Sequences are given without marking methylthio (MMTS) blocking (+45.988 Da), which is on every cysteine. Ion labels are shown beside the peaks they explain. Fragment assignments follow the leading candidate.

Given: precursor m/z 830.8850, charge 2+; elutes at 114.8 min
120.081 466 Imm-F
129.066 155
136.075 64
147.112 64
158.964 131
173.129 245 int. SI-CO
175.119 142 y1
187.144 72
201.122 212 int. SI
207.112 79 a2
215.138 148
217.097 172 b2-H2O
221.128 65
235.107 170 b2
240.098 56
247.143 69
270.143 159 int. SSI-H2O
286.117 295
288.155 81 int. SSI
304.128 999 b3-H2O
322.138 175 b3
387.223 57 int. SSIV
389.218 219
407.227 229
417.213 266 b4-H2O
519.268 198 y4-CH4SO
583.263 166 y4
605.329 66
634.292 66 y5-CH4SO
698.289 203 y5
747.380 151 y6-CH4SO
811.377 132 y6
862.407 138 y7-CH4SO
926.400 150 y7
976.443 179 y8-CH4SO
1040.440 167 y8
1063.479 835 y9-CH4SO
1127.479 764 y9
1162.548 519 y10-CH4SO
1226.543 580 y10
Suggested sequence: FSSIVSNDIDM(+15.99)NFR
Confidence: 0.99
Monoisotopic mass: 1659.7563 Da; Error: -0.5 ppm; Intensity explained: 82%; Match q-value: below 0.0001; Taxon: Saccharomyces cerevisiae; Order not fixed by the main ion series: F1-S2, M11-F13

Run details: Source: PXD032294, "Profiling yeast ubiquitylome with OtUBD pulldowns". The sample was taken from Saccharomyces cerevisiae. Conditions of this sample: material: whole cell lysate, affinity pulldown eluate; medium: YPD; time: mid-exponential phase. Enzyme: trypsin. Data acquired on Q Exactive.